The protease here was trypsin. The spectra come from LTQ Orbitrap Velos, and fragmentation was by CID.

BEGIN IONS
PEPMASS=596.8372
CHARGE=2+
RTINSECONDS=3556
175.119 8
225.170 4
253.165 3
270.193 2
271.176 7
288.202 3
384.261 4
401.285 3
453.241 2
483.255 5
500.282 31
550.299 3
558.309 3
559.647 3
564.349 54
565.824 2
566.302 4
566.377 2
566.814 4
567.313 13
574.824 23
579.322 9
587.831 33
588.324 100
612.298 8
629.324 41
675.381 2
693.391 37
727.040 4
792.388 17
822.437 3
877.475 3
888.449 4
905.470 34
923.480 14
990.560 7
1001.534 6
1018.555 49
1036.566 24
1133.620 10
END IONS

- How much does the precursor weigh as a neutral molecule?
  From (m/z − 1.00728) × 2 we get 1191.660 Da.

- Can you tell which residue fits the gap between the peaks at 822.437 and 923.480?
  Observed 101.043, residue mass 101.048, matched to threonine (T).

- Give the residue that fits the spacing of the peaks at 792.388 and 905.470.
  For a gap of 113.082, the match is leucine or isoleucine (L/I), with residue mass 113.084.

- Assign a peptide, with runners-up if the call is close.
  RLTEEYLLR (0.99)

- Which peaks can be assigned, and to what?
  175.12 (y1+) | 288.20 (y2+) | 401.29 (y3+) | 564.35 (y4+) | 693.39 (y5+) | 822.44 (y6+) | 923.48 (y7+) | 1036.57 (y8+) | 270.19 (b2+) | 500.28 (b4+) | 629.32 (b5+) | 792.39 (b6+) | 905.47 (b7+) | 453.24 (b7++) | 1018.56 (b8+) | 271.18 (y2-NH3+) | 384.26 (y3-NH3+) | 675.38 (y5-H2O+) | 253.17 (b2-NH3+) | 483.26 (b4-NH3+) | 612.30 (b5-NH3+) | 888.45 (b7-NH3+) | 1001.53 (b8-NH3+) | 877.48 (a7+) | 990.56 (a8+) | 587.83 (p-H2O++) | 588.32 (p-NH3++)